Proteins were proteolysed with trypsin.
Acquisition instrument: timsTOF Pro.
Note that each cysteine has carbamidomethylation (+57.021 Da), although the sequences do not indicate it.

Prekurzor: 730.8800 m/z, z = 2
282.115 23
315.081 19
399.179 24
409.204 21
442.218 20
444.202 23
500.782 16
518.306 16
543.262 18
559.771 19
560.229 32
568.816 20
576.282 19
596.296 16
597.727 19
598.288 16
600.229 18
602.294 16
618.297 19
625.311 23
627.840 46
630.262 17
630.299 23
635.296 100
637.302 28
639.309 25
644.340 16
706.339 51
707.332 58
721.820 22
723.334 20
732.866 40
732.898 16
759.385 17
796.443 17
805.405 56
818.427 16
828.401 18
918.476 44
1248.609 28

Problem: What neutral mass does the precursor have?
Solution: The value is 1459.745 Da, the product of (m/z − 1.00728) and 2.

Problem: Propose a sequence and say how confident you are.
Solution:
1) VLTNDIVAPEN[Deamidated]FK: highly likely, 85%
2) other: less likely, 15%

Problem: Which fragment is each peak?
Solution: [(409.204, "y3"), (444.202, "internal LTND"), (635.296, "y5"), (706.339, "y6"), (805.405, "y7"), (918.476, "y8"), (1248.609, "y11")]

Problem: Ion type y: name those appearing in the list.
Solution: y3, y5, y6, y7, y8 and y11.